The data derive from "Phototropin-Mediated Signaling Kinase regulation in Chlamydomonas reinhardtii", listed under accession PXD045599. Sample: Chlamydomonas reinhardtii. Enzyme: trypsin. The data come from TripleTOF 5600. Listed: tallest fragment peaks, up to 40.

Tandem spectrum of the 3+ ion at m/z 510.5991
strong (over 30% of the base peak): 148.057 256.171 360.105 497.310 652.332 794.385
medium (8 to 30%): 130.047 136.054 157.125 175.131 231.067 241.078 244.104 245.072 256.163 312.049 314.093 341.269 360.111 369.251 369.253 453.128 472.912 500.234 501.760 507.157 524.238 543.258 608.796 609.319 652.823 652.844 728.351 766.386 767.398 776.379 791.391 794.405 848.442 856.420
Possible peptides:
#1 [Acetyl]-ALSVDHVNGREYK: probable, 90%
Precursor mass error: +7.9 ppm | Matched intensity: 18% | From protein: Adenosylhomocysteinase (CHLRE_03g204250v5, A8IXE0) | Organism: Chlamydomonas reinhardtii | Measured neutral mass: 1528.775 Da
Peak annotations: 652.332 is y5, 766.386 is y6, 501.760 is y8(2+), 608.796 is y10(2+), 472.912 is y12(3+), 848.442 is y7-NH3